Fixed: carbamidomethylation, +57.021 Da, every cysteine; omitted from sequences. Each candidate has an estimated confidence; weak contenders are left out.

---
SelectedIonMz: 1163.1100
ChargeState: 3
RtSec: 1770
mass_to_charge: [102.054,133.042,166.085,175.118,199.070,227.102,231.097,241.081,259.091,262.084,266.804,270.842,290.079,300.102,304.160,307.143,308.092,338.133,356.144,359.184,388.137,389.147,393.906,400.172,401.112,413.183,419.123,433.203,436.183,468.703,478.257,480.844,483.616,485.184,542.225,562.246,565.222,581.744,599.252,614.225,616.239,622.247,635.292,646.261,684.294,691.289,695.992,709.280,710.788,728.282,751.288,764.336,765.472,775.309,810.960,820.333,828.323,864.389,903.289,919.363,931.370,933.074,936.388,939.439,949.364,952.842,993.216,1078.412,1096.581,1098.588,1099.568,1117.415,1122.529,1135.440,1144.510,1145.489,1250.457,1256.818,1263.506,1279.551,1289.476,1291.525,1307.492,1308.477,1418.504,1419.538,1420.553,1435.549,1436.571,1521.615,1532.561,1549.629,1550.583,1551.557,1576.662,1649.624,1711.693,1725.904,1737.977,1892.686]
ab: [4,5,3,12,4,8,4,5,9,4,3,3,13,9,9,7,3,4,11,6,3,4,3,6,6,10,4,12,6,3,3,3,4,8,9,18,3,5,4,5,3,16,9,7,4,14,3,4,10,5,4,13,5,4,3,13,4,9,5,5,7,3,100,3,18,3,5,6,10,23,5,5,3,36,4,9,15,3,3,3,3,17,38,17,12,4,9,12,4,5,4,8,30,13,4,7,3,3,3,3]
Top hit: MARFEEGDPEEEECEVDQGDGEEEEEEER
Confidence: 99%
Mods: only the fixed ones
Formula: C137H203N37O66S2
Precursor error: -0.7 ppm
Explained intensity: 67%
Cleavages seen: 22 of 28
Order taken from the database: M1-R3, F4-E5, G7-D8, P9-E10, C14-E15
Peaks accounted for:
immonium E: 102.054
immonium C(cam): 133.042
y(1)+: 175.118
internal-PE: 227.102
internal-EE-CO: 231.097
internal-EE-H2O: 241.081
internal-EE: 259.091
internal-EC-CO: 262.084
internal-EC: 290.079
y(2)+: 304.160
internal-PEE-H2O: 338.133
internal-PEE: 356.144
b(3)+: 359.184
internal-EEE: 388.137
internal-CEV: 389.147
internal-EEC-H2O: 401.112
internal-EEC: 419.123
y(3)+: 433.203
b(8)++: 468.703
internal-PEEE: 485.184
y(4)+: 562.246
b(10)++: 581.744
internal-PEEEE: 614.225
b(5)+: 635.292
b(11)++: 646.261
y(5)+: 691.289
y(12)-H2O++: 709.280
b(12)++: 710.788
b(6)+: 764.336
b(13)++: 775.309
y(6)+: 820.333
b(8)-NH3+: 919.363
y(7)-H2O+: 931.370
b(8)+: 936.388
y(7)+: 949.364
y(8)+: 1078.412
y(9)-H2O+: 1117.415
y(9)+: 1135.440
y(10)+: 1250.457
y(11)-H2O+: 1289.476
b(11)+: 1291.525
y(11)+: 1307.492
y(12)-NH3+: 1418.504
b(12)+: 1420.553
y(12)+: 1435.549
a(13)+: 1521.615
b(13)-NH3+: 1532.561
b(13)+: 1549.629
y(13)+: 1550.583
y(14)+: 1649.624

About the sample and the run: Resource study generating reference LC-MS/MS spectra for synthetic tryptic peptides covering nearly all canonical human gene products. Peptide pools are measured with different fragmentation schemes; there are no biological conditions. Experimental condition: run type: standard. Fragmentation mode: HCD. Sample: chemically synthesised peptides.